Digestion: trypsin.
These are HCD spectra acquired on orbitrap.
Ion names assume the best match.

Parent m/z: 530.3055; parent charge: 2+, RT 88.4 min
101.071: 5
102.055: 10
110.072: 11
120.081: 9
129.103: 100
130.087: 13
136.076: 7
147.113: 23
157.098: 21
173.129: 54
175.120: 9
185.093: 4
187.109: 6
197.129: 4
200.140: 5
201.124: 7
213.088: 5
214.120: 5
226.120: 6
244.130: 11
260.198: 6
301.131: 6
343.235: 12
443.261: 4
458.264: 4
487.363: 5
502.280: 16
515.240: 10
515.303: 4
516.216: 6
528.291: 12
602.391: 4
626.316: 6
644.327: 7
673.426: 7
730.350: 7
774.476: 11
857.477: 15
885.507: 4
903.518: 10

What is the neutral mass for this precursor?
The calculation (m/z − 1.00728) × 2 returns 1058.596 Da.

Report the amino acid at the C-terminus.
K, lysine.

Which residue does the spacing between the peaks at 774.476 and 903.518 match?
The match is glutamate (E): gap 129.042, residue mass 129.043.

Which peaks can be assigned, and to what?
147.11 y1 +K, 260.20 y2 +L, 487.36 y4 +KV, 602.39 y5 +D, 673.43 y6 +A, 774.48 y7 +T, 903.52 y8 +E, 157.10 b2 +GV, 130.09 y1-NH3, 885.51 y8-H2O, 443.26 y8-H2O 2+, 129.10 a2, 244.13 int(DK), 102.06 E immonium

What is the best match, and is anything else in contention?
GVETADKVLK
Estimated probability: 99%

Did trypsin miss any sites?
Number missed: 1, directly after K7.

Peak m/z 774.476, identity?
For m/z 774.476, the assignment is y7: the last 7 residues (TADKVLK), charge 1+.

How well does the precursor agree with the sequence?
Computed m/z 530.3059, giving -0.7 ppm error.

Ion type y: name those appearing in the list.
y1, y2, y4, y5, y6, y7 and y8.